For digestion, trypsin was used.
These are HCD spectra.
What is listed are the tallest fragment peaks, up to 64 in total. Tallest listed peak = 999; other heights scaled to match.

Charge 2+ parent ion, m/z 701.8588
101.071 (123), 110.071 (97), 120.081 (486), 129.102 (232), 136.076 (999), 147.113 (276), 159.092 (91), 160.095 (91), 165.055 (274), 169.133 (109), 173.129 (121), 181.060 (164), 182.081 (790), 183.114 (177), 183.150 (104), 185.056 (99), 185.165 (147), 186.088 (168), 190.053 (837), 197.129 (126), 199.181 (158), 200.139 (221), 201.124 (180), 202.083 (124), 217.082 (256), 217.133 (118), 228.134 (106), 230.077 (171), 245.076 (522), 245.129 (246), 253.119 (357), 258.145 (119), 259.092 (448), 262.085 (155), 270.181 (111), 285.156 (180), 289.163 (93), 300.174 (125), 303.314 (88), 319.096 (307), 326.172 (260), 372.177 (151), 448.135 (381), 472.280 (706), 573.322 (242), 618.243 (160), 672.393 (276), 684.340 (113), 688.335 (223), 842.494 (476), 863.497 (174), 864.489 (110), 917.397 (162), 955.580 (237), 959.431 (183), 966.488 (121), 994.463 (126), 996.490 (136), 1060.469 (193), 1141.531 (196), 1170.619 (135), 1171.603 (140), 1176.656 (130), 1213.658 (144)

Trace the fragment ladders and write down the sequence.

At charge 2+, a precursor m/z of 701.8588 gives a neutral mass of 1401.703 Da.

y ladder, read from the C-terminal end, beginning with water plus a proton (19.018):
y1 147.113: +128.095 = K
y? 472.280: +325.167 = a gap that this step does not resolve
y? 573.322: +101.042 = T
y? 672.393: +99.071 = V
y? 842.494: +170.101 = tentatively A + V, or G + L/I, order unknown
y? 955.580: +113.086 = L/I
y? 1213.658: +258.078 = a gap consistent with E + E
From the final y ion to the full peptide (MH+): 189.05 = M(+15.99) with the terminal +42.01

Series: b; read from: N-terminus; start: a proton (1.007):
b1 190.053: +189.046 = M(+15.99) with the terminal +42.01
b2 319.096: +129.043 = E
b3 448.135: +129.039 = E
b5 618.243: +170.108 = tentatively A + V, or G + L/I, order unknown

Given the precursor mass, the b ion at 618.243 and the y ion at 842.494 break bonds that are 57.02 apart: G
Given the precursor mass, the b ion at 618.243 and the y ion at 672.393 break bonds that are 113.08 apart: L/I

So far the sequence reads [+42.0106]-M[+15.9949]EELGLVT<325.167>K, with masses in place of the unread parts. Each L may be isoleucine.

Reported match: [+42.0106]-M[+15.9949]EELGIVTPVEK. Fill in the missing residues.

PVE accounts for the 325.167 gap (calc. 325.164).
The peptide's calculated mass is 1401.706 Da.

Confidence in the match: 99%
Annotated peaks:
- y1, 147.11
- y4, 472.28
- y5, 573.32
- y6, 672.39
- y8, 842.49
- y9, 955.58
- y11, 1213.66
- b1, 190.05
- b2, 319.10
- b3, 448.14
- b5, 618.24
- y1-H2O, 129.10
- y2-H2O, 258.15
- int(GIV), 270.18
- int(PVE), 326.17
- int(EEL), 372.18